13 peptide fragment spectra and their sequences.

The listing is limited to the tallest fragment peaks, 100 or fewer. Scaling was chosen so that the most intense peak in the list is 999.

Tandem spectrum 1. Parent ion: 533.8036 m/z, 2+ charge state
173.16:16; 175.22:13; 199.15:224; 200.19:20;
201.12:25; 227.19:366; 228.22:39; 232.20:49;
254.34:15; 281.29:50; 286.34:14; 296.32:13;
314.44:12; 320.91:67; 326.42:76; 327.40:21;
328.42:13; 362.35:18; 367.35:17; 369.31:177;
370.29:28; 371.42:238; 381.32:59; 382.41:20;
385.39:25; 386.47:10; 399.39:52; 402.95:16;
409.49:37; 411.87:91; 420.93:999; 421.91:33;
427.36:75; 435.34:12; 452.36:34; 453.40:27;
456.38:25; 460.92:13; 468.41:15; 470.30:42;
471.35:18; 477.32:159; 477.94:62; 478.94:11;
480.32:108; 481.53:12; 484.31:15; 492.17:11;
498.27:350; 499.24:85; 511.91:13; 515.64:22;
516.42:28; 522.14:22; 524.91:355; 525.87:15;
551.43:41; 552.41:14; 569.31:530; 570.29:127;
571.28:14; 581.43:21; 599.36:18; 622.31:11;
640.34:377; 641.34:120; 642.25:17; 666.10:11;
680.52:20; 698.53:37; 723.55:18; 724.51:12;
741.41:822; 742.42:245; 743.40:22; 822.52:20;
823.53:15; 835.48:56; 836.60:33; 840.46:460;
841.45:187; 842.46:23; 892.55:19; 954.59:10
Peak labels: 232.20 (y2 +GR), 369.31 (y3 +H), 498.27 (y4 +E), 569.31 (y5 +A), 640.34 (y6 +A), 741.41 (y7 +T), 371.42 (y7(2+)), 840.46 (y8 +V), 420.93 (y8(2+)), 477.32 (y9(2+) +L), 227.19 (b2 +LL), 326.42 (b3 +V), 427.36 (b4 +T), 698.53 (b7 +AAE), 835.48 (b8 +H), 411.87 (y8-H2O(2+)), 480.32 (b5-H2O), 551.43 (b6-H2O), 199.15 (a2), 399.39 (a4), 524.91 (precursor-H2O(2+)), 370.29 (y3 isotope), 499.24 (y4 isotope), 552.41 (b6-H2O isotope), 570.29 (y5 isotope), 641.34 (y6 isotope), 742.42 (y7 isotope), 836.60 (b8 isotope), 841.45 (y8 isotope)
Call: LLVTAAEHGR (very strong, 99%)

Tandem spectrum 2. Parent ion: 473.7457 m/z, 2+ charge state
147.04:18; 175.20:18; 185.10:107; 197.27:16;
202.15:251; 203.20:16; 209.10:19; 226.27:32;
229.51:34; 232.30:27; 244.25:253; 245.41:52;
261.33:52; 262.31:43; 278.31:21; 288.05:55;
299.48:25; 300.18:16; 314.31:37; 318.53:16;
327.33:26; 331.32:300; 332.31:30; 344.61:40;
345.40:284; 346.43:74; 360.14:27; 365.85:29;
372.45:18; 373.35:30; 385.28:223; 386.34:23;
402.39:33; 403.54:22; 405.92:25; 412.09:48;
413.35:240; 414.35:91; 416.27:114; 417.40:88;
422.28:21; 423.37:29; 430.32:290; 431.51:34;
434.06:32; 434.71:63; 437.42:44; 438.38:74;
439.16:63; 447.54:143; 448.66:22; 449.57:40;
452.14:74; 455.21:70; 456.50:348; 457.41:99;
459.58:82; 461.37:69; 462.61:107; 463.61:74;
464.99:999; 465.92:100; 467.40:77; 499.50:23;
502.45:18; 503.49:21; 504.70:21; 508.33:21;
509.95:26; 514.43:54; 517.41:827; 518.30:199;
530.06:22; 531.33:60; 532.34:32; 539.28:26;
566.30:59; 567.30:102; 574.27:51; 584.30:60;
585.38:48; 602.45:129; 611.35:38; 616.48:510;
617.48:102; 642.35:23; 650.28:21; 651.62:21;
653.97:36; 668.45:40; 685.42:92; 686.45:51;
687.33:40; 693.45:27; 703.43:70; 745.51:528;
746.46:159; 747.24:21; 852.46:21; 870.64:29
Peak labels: 244.25 (y2 +PK), 345.40 (y3 +T), 416.27 (y4 +A), 517.41 (y5 +T), 616.48 (y6 +V), 745.51 (y7 +E), 202.15 (b2 +SN), 331.32 (b3 +E), 430.32 (b4 +V), 531.33 (b5 +T), 602.45 (b6 +A), 703.43 (b7 +T), 226.27 (y2-H2O), 327.33 (y3-H2O), 185.10 (b2-NH3), 413.35 (b4-NH3), 685.42 (b7-H2O), 464.99 (precursor-H2O(2+)), 414.35 (b4-NH3 isotope), 431.51 (b4 isotope), 518.30 (y5 isotope), 617.48 (y6 isotope), 746.46 (y7 isotope)
Call: SNEVTATPK (very strong, 99%)

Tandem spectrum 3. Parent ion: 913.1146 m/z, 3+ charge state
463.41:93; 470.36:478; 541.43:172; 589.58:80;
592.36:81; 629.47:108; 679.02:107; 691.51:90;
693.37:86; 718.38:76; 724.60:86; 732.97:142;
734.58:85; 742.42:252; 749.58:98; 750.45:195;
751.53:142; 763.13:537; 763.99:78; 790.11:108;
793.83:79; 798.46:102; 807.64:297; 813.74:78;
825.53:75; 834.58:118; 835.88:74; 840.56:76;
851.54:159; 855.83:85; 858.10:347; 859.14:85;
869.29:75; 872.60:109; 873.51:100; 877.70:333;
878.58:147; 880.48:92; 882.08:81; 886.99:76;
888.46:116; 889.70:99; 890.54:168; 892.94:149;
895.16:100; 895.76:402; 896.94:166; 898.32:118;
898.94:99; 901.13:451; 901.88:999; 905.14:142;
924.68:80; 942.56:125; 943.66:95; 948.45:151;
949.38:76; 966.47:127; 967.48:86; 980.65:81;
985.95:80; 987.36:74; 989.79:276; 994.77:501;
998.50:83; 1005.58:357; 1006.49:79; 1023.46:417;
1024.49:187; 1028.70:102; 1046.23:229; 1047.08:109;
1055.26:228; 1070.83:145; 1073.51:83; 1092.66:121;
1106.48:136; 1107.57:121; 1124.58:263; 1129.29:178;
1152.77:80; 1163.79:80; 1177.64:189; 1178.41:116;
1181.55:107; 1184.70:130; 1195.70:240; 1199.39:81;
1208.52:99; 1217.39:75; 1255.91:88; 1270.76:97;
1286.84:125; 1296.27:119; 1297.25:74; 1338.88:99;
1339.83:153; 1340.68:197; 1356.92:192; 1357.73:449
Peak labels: 463.41 (y5), 592.36 (y6 +E), 693.37 (y7 +T), 750.45 (y8 +G), 851.54 (y9 +T), 966.47 (y10 +D), 1023.46 (y11 +G), 1124.58 (y12 +T), 1195.70 (y13 +A), 691.51 (y14(2+) +W), 998.50 (y20(2+)), 1055.26 (y21(2+) +L), 629.47 (b7), 942.56 (b10 +LSI), 1184.70 (b12 +QN), 1356.92 (b14 +AT), 679.02 (b14(2+)), 807.64 (b16(2+) +WA), 858.10 (b17(2+) +T), 994.77 (b20(2+) +GDT), 1073.51 (b22(2+) +GT), 1217.39 (b25(2+) +ESA), 1296.27 (b27(2+) +GT), 1177.64 (y13-H2O), 825.53 (y17-H2O(2+)), 763.13 (b15-H2O(2+)), 877.70 (b18-H2O(2+)), 943.66 (b10 isotope), 967.48 (y10 isotope), 1024.49 (y11 isotope)
Call: LGSTGNVLSIQNATWATGDTGTESAGTK (very strong, 99%)

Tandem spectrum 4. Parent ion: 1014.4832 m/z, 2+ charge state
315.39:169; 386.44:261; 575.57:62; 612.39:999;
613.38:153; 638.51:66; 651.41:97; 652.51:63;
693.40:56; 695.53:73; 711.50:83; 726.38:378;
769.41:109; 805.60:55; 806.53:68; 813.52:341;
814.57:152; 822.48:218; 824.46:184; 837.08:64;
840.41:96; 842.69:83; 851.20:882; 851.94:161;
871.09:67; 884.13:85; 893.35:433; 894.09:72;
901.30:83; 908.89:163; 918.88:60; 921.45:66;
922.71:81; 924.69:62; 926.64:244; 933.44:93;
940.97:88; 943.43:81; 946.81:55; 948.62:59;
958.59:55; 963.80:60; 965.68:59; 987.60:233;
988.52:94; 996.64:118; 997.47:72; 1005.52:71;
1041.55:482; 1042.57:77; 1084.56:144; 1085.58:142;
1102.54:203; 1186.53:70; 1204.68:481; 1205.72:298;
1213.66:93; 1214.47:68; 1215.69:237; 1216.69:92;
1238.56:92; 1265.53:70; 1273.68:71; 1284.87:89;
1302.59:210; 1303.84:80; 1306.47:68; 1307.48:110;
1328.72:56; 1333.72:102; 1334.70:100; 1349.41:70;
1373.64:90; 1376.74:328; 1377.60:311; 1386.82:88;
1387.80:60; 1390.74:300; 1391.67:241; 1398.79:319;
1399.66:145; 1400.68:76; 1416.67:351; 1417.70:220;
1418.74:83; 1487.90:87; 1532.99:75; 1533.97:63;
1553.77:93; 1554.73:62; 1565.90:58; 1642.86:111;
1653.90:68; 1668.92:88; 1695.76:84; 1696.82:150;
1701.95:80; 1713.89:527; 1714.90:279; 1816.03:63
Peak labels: 315.39 (y3 +PAK), 386.44 (y4 +A), 612.39 (y6 +PE), 726.38 (y7 +N), 813.52 (y8 +S), 926.64 (y9 +L), 1041.55 (y10 +D), 1204.68 (y11 +Y), 1333.72 (y12 +E), 1390.74 (y13 +G), 1553.77 (y14 +Y), 1668.92 (y15 +D), 1816.03 (y16 +F), 638.51 (b5), 695.53 (b6 +G), 824.46 (b7 +E), 987.60 (b8 +Y), 1102.54 (b9 +D), 1215.69 (b10 +L), 1302.59 (b11 +S), 1416.67 (b12 +N), 1642.86 (b14 +PE), 1713.89 (b15 +A), 806.53 (b7-H2O), 1084.56 (b9-H2O), 1398.79 (b12-H2O), 1695.76 (b15-H2O), 1696.82 (b15-NH3), 1005.52 (precursor-H2O(2+)), 613.38 (y6 isotope), 814.57 (y8 isotope), 988.52 (b8 isotope), 1042.57 (y10 isotope), 1205.72 (y11 isotope), 1216.69 (b10 isotope), 1334.70 (y12 isotope), 1391.67 (y13 isotope), 1417.70 (b12 isotope), 1554.73 (y14 isotope), 1714.90 (b15 isotope)
Call: IVFDYGEYDLSNPEAPAK (very strong, 99%)

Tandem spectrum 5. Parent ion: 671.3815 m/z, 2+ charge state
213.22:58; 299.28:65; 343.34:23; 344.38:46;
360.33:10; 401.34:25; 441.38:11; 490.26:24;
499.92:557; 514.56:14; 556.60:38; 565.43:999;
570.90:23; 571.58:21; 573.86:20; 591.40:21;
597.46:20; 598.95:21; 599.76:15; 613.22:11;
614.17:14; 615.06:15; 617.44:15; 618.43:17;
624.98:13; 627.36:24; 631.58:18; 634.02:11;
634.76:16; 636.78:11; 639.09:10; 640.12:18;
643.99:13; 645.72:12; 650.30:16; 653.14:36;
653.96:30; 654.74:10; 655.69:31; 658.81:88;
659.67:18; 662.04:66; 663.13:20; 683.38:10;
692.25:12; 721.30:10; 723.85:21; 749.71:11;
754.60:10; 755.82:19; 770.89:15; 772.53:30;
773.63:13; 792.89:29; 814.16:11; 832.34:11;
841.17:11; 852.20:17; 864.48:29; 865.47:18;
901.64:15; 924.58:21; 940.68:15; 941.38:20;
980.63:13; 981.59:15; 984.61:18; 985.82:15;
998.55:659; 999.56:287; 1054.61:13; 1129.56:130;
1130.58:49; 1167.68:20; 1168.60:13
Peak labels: 401.34 (y3 +IIR), 571.58 (y5 +GL), 658.81 (y6 +S), 772.53 (y7 +N), 998.55 (y9 +PE), 499.92 (y9(2+)), 1129.56 (y10 +M), 565.43 (y10(2+)), 213.22 (b2 +IV), 344.38 (b3 +M), 941.38 (b9), 1167.68 (b11 +II), 924.58 (b9-NH3), 659.67 (y6 isotope), 773.63 (y7 isotope), 999.56 (y9 isotope), 1130.58 (y10 isotope), 1168.60 (b11 isotope)
Call: IVMPENSGLIIR (very strong, 99%)

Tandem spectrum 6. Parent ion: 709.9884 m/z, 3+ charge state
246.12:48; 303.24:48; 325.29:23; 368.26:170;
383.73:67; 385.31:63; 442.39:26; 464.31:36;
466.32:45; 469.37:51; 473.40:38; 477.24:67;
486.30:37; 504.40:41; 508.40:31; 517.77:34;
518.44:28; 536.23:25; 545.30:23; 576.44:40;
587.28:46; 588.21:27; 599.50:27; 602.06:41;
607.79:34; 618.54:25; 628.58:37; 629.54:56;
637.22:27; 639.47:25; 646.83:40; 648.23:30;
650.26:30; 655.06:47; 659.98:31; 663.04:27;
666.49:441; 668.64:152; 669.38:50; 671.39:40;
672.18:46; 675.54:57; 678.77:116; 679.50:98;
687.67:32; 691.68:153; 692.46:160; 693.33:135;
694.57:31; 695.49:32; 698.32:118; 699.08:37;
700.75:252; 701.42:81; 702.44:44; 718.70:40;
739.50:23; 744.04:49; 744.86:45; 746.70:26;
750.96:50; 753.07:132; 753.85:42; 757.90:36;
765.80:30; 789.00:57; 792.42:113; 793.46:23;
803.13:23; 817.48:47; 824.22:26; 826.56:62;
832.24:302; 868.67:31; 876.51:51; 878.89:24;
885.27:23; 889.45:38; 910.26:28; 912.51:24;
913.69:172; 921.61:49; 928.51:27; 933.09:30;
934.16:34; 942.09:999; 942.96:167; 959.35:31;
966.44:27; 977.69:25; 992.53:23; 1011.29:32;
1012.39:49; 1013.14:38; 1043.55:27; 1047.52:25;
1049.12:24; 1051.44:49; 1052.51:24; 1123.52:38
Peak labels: 477.24 (y4), 792.42 (y7 +VSE), 679.50 (y13(2+)), 832.24 (y16(2+) +SAF), 913.69 (y17(2+) +Y), 942.09 (y18(2+) +G), 246.12 (b2 +NM), 303.24 (b3 +G), 466.32 (b4 +Y), 668.64 (b13(2+)), 753.07 (y14(2+) or b15-H2O(2+)), 793.46 (y7 isotope)
Call: NMGYSAFGQHSGVVSETSNR (very strong, 99%)

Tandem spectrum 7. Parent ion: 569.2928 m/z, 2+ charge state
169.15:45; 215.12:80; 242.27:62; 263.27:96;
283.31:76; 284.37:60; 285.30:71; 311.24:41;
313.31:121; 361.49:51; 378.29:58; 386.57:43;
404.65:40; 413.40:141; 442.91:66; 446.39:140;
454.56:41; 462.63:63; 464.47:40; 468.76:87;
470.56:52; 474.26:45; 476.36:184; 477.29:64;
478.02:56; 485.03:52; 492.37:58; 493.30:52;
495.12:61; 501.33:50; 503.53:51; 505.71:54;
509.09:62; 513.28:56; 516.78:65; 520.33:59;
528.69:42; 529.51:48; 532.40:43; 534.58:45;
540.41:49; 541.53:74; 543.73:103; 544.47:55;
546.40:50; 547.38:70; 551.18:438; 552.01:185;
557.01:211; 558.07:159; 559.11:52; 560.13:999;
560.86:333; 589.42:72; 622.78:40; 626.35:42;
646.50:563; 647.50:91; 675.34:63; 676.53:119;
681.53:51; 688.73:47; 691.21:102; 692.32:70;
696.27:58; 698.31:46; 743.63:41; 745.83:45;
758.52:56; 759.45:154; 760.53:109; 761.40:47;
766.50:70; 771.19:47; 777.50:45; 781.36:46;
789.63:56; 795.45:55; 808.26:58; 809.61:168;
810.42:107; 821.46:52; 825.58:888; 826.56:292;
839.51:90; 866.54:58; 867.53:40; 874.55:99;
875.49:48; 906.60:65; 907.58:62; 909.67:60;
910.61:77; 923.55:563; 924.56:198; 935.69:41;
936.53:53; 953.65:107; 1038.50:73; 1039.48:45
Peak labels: 476.36 (y4), 589.42 (y5 +L), 646.50 (y6 +G), 809.61 (y7 +Y), 866.54 (y8 +G), 923.55 (y9 +G), 1038.50 (y10 +D), 215.12 (b2 +VD), 492.37 (b5 +GGY), 777.50 (b8 +GLD), 242.27 (y2-H2O), 311.24 (b4-H2O), 474.26 (b5-H2O), 759.45 (b8-H2O), 560.13 (precursor-H2O(2+)), 477.29 (y4 isotope), 647.50 (y6 isotope), 810.42 (y7 isotope), 867.53 (y8 isotope), 924.56 (y9 isotope), 1039.48 (y10 isotope)
Call: VDGGYGLDTLK (very strong, 99%)

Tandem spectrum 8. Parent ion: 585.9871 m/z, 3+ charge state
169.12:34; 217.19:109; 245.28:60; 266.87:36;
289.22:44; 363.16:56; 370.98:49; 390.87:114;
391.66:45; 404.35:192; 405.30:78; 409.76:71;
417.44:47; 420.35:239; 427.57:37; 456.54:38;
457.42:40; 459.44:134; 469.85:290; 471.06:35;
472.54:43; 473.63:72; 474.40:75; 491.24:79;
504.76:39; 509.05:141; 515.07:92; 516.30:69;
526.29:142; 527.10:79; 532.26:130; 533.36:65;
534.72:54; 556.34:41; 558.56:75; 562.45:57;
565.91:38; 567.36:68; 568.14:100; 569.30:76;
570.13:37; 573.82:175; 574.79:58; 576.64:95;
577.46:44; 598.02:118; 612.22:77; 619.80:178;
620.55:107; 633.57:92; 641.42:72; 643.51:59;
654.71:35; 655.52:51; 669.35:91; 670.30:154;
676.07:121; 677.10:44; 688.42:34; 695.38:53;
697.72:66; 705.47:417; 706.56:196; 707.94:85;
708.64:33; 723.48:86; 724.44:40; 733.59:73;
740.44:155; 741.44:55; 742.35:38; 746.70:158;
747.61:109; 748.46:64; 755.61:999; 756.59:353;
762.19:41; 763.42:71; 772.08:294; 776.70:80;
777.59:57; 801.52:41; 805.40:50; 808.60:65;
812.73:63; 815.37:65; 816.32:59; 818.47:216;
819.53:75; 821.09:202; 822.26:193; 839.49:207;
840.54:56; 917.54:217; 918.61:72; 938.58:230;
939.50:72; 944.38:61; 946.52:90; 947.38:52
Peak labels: 363.16 (y3 +ESK), 491.24 (y4 +Q), 705.47 (y6 +DV), 818.47 (y7 +L), 917.54 (y8 +V), 459.44 (y8(2+)), 509.05 (y9(2+) +V), 641.42 (b6), 740.44 (b7 +V), 839.49 (b8 +V), 420.35 (b8(2+)), 938.58 (b9 +V), 469.85 (b9(2+)), 526.29 (b10(2+) +L), 633.57 (b12(2+) +DV), 217.19 (y2-NH3), 706.56 (y6 isotope), 741.44 (b7 isotope), 819.53 (y7 isotope), 840.54 (b8 isotope), 918.61 (y8 isotope), 939.50 (b9 isotope)
Call: LGQEVNVVVLDVQESK (very strong, 99%)

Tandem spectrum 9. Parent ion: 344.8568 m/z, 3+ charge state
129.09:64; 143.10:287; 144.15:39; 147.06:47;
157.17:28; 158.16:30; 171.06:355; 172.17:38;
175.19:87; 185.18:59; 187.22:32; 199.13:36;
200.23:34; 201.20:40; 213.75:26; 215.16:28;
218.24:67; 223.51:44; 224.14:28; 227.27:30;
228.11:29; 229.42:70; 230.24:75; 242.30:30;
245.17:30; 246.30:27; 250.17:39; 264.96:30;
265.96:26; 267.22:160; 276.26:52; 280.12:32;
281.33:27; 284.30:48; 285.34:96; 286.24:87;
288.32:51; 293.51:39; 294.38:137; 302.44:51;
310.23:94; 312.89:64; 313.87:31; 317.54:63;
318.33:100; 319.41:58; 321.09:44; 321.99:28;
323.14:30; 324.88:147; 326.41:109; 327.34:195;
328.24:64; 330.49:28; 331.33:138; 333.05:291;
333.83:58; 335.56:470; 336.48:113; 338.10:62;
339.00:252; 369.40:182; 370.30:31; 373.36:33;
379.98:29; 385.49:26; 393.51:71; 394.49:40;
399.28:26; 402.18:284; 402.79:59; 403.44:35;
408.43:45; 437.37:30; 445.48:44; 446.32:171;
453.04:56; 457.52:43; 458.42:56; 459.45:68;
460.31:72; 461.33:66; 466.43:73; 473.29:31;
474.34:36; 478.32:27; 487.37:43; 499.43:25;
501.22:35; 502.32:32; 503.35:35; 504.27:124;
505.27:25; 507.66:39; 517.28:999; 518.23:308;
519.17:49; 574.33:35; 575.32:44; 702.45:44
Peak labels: 218.24 (y2 +AK), 331.33 (y3 +L), 446.32 (y4 +D), 575.32 (y5 +E), 402.18 (y7(2+) +ID), 230.24 (b2 +TK), 458.42 (b4 +ID), 294.38 (b5(2+) +E), 702.45 (b6 +D), 285.34 (b5-H2O(2+)), 339.00 (precursor-H2O(3+))
Call: TKIDEDLAK (very strong, 99%)

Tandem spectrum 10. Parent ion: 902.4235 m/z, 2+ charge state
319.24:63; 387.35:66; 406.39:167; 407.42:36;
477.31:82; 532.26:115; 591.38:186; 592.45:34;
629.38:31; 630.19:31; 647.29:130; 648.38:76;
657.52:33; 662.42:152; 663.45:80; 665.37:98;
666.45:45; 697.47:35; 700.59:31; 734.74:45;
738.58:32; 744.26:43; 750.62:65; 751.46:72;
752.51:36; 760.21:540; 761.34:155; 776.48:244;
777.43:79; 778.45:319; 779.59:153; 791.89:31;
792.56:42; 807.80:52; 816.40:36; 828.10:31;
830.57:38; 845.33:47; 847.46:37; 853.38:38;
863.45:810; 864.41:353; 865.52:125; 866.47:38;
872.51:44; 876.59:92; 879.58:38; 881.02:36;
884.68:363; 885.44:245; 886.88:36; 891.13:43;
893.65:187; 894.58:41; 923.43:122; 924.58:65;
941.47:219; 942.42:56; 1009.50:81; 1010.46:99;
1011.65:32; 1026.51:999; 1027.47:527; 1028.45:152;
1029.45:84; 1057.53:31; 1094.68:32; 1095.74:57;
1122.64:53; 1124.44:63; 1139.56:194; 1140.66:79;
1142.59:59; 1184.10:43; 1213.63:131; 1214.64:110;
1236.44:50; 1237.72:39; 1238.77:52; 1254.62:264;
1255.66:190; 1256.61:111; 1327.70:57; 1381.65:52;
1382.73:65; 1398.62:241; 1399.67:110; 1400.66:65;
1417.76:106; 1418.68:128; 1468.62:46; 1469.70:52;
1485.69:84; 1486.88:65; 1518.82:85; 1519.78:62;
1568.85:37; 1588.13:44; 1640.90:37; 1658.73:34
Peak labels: 319.24 (y3 +TAK), 406.39 (y4 +S), 477.31 (y5 +A), 591.38 (y6 +N), 662.42 (y7 +A), 776.48 (y8 +N), 863.45 (y9 +S), 1026.51 (y10 +Y), 1139.56 (y11 +I), 1254.62 (y12 +D), 1417.76 (y13 +Y), 1518.82 (y14 +T), 760.21 (y14(2+)), 816.40 (y15(2+) +I), 387.35 (b4), 665.37 (b6 +YD), 778.45 (b7 +I), 941.47 (b8 +Y), 1142.59 (b10 +SN), 1213.63 (b11 +A), 1327.70 (b12 +N), 1398.62 (b13 +A), 1485.69 (b14 +S), 1009.50 (y10-NH3), 1122.64 (y11-NH3), 532.26 (b5-H2O), 647.29 (b6-H2O), 923.43 (b8-H2O), 1010.46 (b9-H2O), 1124.44 (b10-H2O), 1381.65 (b13-NH3), 1468.62 (b14-NH3), 1568.85 (b15-H2O), 893.65 (precursor-H2O(2+)), 407.42 (y4 isotope), 592.45 (y6 isotope), 663.45 (y7 isotope), 666.45 (b6 isotope), 777.43 (y8 isotope), 779.59 (b7 isotope), 864.41 (y9 isotope), 924.58 (b8-H2O isotope), 942.42 (b8 isotope), 1011.65 (b9-H2O isotope), 1027.47 (y10 isotope), 1140.66 (y11 isotope), 1214.64 (b11 isotope), 1255.66 (y12 isotope), 1469.70 (b14-NH3 isotope), 1486.88 (b14 isotope), 1519.78 (y14 isotope)
Call: DGITYDIYSNANASTAK (very strong, 99%)

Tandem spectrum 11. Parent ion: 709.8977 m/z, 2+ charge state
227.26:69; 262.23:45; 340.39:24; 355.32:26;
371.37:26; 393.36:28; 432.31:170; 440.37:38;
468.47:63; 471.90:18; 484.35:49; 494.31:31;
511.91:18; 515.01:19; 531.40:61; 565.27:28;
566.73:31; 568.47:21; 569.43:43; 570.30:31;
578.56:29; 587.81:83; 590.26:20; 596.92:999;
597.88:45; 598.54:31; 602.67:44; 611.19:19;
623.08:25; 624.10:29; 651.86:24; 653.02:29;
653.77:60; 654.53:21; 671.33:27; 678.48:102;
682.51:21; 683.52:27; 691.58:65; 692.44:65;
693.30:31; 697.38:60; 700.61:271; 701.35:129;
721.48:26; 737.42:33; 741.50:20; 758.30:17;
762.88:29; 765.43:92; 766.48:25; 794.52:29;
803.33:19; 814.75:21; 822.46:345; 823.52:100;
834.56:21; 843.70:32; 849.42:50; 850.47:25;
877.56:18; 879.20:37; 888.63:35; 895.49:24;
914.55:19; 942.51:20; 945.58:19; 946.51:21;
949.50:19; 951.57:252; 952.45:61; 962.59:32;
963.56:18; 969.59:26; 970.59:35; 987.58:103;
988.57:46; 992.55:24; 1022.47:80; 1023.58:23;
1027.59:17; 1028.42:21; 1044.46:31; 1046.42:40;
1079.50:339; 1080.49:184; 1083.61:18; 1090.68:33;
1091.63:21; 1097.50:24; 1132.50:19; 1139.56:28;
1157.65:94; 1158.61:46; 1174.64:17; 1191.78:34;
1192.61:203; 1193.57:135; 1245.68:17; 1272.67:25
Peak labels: 262.23 (y2 +DK), 432.31 (y4 +GI), 531.40 (y5 +V), 678.48 (y6 +F), 765.43 (y7 +S), 822.46 (y8 +G), 951.57 (y9 +E), 1022.47 (y10 +A), 1079.50 (y11 +G), 1192.61 (y12 +I), 596.92 (y12(2+)), 227.26 (b2 +LI), 340.39 (b3 +I), 468.47 (b5 +GA), 741.50 (b8 +EGS), 888.63 (b9 +F), 987.58 (b10 +V), 1044.46 (b11 +G), 1157.65 (b12 +I), 1272.67 (b13 +D), 587.81 (y12-H2O(2+)), 969.59 (b10-H2O), 440.37 (a5), 569.43 (a6), 766.48 (y7 isotope), 823.52 (y8 isotope), 952.45 (y9 isotope), 988.57 (b10 isotope), 1023.58 (y10 isotope), 1080.49 (y11 isotope), 1158.61 (b12 isotope), 1193.57 (y12 isotope)
Call: LIIGAEGSFVGIDK (very strong, 99%)

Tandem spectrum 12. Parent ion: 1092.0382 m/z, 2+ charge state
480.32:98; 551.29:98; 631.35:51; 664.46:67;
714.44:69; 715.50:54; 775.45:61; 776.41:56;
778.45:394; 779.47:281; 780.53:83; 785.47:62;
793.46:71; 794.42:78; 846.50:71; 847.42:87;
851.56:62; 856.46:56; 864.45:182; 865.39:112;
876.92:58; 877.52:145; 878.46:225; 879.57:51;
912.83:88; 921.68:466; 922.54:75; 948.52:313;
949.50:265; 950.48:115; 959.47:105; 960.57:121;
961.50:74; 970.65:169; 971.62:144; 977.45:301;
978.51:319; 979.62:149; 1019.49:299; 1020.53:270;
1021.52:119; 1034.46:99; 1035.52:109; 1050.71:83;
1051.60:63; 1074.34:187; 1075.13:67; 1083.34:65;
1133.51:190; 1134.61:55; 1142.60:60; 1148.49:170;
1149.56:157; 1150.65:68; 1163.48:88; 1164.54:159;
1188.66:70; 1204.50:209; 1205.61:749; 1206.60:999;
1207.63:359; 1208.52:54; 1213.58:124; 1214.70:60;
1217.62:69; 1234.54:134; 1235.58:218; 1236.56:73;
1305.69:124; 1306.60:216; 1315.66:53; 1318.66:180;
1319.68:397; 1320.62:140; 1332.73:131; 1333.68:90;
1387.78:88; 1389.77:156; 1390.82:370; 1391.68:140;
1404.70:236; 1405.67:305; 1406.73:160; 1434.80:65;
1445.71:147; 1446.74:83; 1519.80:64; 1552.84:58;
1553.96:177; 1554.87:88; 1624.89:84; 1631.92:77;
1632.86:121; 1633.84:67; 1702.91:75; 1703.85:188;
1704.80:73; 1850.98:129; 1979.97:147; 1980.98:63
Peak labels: 785.47 (y7), 856.46 (y8 +A), 970.65 (y9 +N), 1133.51 (y10 +Y), 1204.50 (y11 +A), 1332.73 (y12 +Q), 1445.71 (y13 +L), 921.68 (y17(2+)), 1035.52 (y19(2+) +EV), 851.56 (b8), 1050.71 (b10 +QA), 1213.58 (b11 +Y), 1979.97 (b18), 551.29 (y5-H2O), 1315.66 (y12-NH3), 714.44 (y13-H2O(2+)), 1051.60 (b10 isotope), 1134.61 (y10 isotope), 1214.70 (b11 isotope), 1333.68 (y12 isotope), 1446.74 (y13 isotope), 1980.98 (b18 isotope)
Call: LEVPAEVLQAYNADTMSFGK (strong, 90%)

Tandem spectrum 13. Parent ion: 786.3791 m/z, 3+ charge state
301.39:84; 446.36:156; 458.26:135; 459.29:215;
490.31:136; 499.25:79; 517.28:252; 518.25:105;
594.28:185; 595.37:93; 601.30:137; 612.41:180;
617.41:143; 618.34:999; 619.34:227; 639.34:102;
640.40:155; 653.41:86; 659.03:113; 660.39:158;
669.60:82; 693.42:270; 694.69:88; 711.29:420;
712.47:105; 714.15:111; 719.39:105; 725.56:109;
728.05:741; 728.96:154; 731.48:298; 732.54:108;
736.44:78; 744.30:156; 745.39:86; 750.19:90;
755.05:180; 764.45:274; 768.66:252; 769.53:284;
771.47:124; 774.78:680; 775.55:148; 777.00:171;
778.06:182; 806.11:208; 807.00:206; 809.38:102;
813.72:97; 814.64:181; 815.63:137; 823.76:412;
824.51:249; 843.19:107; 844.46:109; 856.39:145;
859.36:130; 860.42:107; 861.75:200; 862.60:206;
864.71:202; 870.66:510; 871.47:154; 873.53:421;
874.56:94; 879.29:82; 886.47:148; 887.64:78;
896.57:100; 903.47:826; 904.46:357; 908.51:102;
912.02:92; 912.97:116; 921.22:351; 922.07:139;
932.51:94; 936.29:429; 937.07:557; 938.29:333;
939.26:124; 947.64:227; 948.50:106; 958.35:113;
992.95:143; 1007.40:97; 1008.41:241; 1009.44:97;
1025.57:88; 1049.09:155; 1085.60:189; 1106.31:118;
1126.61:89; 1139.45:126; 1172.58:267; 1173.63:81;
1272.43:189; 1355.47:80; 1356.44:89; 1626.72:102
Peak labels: 446.36 (y4), 517.28 (y5 +A), 618.34 (y6 +T), 903.47 (y9 +DGI), 823.76 (y16(2+)), 873.53 (y17(2+) +V), 499.25 (b4), 711.29 (b6 +IV), 896.57 (b8 +AN), 1025.57 (b9 +E), 1126.61 (b10 +T), 1355.47 (b12 +DN), 728.05 (b13(2+) +V), 1626.72 (b15 +DG), 870.66 (b16(2+) +I), 921.22 (b17(2+) +T), 1049.09 (b20(2+) +ANA), 1106.31 (b21(2+) +N), 601.30 (y6-NH3), 886.47 (y9-NH3), 594.28 (b5-H2O), 693.42 (b6-H2O), 764.45 (b7-H2O), 947.64 (b18-H2O(2+)), 612.41 (b5 or b11-H2O(2+)), 731.48 (y7 or y14(2+)), 518.25 (y5 isotope), 595.37 (b5-H2O isotope), 619.34 (y6 isotope), 712.47 (b6 isotope), 887.64 (y9-NH3 isotope), 904.46 (y9 isotope)
Call: FSYTIVANETDNVDGITANANK (very strong, 99%)

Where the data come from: Organisms in this study: Bathymodiolus thermophilus and Bathymodiolus azoricus. Experimental condition: material: gill tissue. Digest: trypsin. Expect fragment mass errors of up to 0.5 m/z.